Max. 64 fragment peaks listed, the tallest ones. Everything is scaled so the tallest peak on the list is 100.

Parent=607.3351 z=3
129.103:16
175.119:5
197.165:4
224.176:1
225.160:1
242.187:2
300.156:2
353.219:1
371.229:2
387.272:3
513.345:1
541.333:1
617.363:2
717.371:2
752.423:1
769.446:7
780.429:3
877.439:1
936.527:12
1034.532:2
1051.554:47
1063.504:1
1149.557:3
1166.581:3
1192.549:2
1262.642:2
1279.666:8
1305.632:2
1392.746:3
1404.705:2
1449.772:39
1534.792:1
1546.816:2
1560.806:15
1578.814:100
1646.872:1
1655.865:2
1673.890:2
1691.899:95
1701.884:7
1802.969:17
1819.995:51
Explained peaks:
y1	175.12
b2-H2O	224.18
b2-NH3	225.16
b2	242.19
int(LEG)	300.16
b3-H2O	353.22
b3	371.23
y3	387.27
b5	541.33
y5	617.36
b12²⁺	717.37
b7-NH3	752.42
b7	769.45
y6	780.43
y7	936.53
y8-NH3	1034.53
y8	1051.55
y9-NH3	1149.56
y9	1166.58
y10-NH3	1262.64
y10	1279.67
y11	1392.75
y12	1449.77
b13	1546.82
y13-H2O	1560.81
y13	1578.81
y14-H2O	1673.89
y14	1691.90
prec	1820.00
Interpretation: KLEGILDDRYTELVR (99%)
Modified residues: none; Monoisotopic mass: 1818.9840 Da; Bond coverage: 13 of 14; Protein match: Atlastin-like isoform X1 (LOC113501762, A0A7E5WDP5); Protein positions: 650-664; Organism: Trichoplusia ni; Precursor neutral mass: 1818.983 Da; Residues the ladder does not order: T11-E12

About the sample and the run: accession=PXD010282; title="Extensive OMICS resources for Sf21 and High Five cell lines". Species listed for the study: Spodoptera frugiperda and Trichoplusia ni. Conditions of this sample: strain: High Five; material: cells; extract: tryptic peptides, high pH reversed-phase prefractionated; method: MaxQuant Andromeda peak list, HCD FTMS. The enzyme used for digestion was trypsin. Where isotope peaks gave a fragment's charge, it was converted to its singly charged m/z.